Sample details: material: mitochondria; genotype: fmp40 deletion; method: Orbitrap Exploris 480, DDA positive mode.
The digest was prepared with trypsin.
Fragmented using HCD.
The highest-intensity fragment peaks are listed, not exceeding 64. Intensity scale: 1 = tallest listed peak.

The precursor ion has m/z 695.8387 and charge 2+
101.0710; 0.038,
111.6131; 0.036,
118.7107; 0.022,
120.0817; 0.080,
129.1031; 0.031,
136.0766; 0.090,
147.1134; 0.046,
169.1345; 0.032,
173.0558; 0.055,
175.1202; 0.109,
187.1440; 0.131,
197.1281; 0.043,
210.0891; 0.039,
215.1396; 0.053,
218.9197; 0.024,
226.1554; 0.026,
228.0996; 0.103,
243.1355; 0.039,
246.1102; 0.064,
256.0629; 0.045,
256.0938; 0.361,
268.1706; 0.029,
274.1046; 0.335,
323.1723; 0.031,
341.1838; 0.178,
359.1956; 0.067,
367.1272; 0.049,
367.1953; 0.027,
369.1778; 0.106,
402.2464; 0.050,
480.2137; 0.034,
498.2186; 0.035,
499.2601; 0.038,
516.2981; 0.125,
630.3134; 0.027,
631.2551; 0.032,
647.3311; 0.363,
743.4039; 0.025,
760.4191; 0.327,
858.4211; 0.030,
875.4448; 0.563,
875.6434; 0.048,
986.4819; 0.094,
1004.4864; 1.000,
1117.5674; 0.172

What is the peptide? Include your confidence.
N(deam)GTIEDIMNNLR
Confidence in the match: very high, 99%

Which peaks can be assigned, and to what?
[(1004.4864, "y8"), (875.4448, "y7"), (647.3311, "y5"), (256.0938, "b3-H2O"), (274.1046, "b3"), (760.4191, "y6"), (1117.5674, "y9"), (187.1440, "internal-TI-CO"), (516.2981, "y4"), (175.1202, "y1"), (369.1778, "b4-H2O"), (986.4819, "y8-H2O"), (246.1102, "a3"), (173.0558, "b2"), (215.1396, "internal-TI"), (402.2464, "y3"), (197.1281, "internal-TI-H2O"), (243.1355, "internal-IE"), (499.2601, "y4-NH3"), (498.2186, "b5-H2O"), (631.2551, "b6"), (858.4211, "y7-NH3"), (630.3134, "y5-NH3")]

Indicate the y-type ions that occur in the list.
y1, y3, y4, y5, y6, y7, y8 and y9.

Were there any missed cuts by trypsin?
None were missed.

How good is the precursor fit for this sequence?
Against the calculated m/z of 695.8352, the error is +5.0 ppm.